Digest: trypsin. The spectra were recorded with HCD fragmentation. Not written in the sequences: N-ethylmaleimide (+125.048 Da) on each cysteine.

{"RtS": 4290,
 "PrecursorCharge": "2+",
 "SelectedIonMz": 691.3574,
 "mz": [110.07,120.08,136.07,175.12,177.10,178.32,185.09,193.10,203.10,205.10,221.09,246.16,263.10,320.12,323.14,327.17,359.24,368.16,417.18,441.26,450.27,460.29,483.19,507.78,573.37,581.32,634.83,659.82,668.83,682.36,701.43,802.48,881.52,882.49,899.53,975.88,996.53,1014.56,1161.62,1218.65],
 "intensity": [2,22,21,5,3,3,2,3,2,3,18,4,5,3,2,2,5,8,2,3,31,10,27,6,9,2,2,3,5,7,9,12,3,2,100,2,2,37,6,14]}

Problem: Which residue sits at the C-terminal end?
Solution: Arginine [R].

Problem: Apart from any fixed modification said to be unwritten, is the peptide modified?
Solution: No modification to report.

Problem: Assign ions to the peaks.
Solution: 120.08 = immonium F, 136.07 = immonium Y, 175.12 = y1, 177.10 = internal GF-CO, 193.10 = a2, 205.10 = internal GF, 221.09 = b2, 246.16 = y2, 263.10 = internal FD, 320.12 = internal GFD, 327.17 = internal PTQ, 359.24 = y3, 368.16 = b3, 441.26 = y8-H2O(2+), 450.27 = y8(2+), 460.29 = y4, 483.19 = b4, 507.78 = y9(2+), 573.37 = y5, 581.32 = y10(2+), 682.36 = precursor-H2O(2+), 701.43 = y6, 802.48 = y7, 881.52 = y8-H2O, 899.53 = y8, 1014.56 = y9, 1161.62 = y10, 1218.65 = y11

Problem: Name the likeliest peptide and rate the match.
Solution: YGFDPTQLTLAR (99%)

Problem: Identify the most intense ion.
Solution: That peak, m/z 899.53, is y8: the last 8 residues (PTQLTLAR), charge 1+.

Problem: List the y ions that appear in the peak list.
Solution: y1, y2, y3, y4, y5, y6, y7, y8, y9, y10 and y11.

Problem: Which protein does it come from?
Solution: BY PROTMAP: gi|472584081|gb|EMS21687.1| zinc finger, C2H2-type, Ino80 complex subunit Iec1 [Rhodosporidium toruloides NP11] gi|647394596|emb|CDR35827.1| RHTO0S01e07954g1_1 [Rhodosporidium toruloides] (FGENESH: predicted gene_10.8, A0A0K3CLK0, Rhodotorula toruloides), residues 76 to 87.

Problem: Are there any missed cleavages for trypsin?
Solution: Missed sites: 0.